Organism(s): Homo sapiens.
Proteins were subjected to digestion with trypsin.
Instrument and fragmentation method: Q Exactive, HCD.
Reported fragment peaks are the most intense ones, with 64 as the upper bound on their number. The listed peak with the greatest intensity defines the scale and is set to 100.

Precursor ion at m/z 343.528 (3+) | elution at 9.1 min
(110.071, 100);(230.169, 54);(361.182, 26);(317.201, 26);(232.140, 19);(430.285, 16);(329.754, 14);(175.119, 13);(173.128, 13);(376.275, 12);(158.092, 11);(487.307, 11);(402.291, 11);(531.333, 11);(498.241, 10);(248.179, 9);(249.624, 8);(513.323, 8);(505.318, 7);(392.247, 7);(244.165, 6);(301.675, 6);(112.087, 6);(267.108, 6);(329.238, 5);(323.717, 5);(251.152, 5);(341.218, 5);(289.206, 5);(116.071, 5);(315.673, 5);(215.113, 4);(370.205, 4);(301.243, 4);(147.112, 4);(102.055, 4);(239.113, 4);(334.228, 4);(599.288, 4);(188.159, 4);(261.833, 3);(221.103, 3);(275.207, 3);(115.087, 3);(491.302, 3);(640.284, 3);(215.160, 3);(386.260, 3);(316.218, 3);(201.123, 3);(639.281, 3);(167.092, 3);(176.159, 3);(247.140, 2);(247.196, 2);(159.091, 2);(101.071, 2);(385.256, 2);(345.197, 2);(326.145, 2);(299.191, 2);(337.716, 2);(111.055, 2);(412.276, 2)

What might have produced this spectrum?
1. [TMT6plex]-SITHEGR	0.99

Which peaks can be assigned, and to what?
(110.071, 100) imm(H);(230.169, 54) whole tag;(361.182, 26) y3;(317.201, 26) b1;(232.140, 19) y2;(430.285, 16) b2;(329.754, 14) n/a;(175.119, 13) y1;(173.128, 13) n/a;(376.275, 12) n/a;(158.092, 11) y1-NH3;(487.307, 11) n/a;(402.291, 11) a2;(531.333, 11) b3;(498.241, 10) y4;(248.179, 9) n/a;(249.624, 8) y4++;(513.323, 8) b3-H2O;(505.318, 7) n/a;(392.247, 7) n/a;(244.165, 6) n/a;(301.675, 6) n/a;(112.087, 6) imm(R-NH3);(267.108, 6) int. HE;(329.238, 5) n/a;(323.717, 5) n/a;(251.152, 5) n/a;(341.218, 5) n/a;(289.206, 5) a1;(116.071, 5) n/a;(315.673, 5) n/a;(215.113, 4) y2-NH3;(370.205, 4) n/a;(301.243, 4) n/a;(147.112, 4) n/a;(102.055, 4) imm(E);(239.113, 4) int. TH;(334.228, 4) n/a;(599.288, 4) y5;(188.159, 4) n/a;(261.833, 3) n/a;(221.103, 3) int. TH-H2O;(275.207, 3) n/a;(115.087, 3) n/a;(491.302, 3) n/a;(640.284, 3) n/a;(215.160, 3) n/a;(386.260, 3) n/a;(316.218, 3) n/a;(201.123, 3) n/a;(639.281, 3) n/a;(167.092, 3) n/a;(176.159, 3) n/a;(247.140, 2) n/a;(247.196, 2) n/a;(159.091, 2) n/a;(101.071, 2) n/a;(385.256, 2) n/a;(345.197, 2) n/a;(326.145, 2) n/a;(299.191, 2) n/a;(337.716, 2) n/a;(111.055, 2) n/a;(412.276, 2) b2-H2O

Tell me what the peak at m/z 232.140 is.
Assignment for m/z 232.140: y2, i.e. the last 2 residues (GR), charge 1+.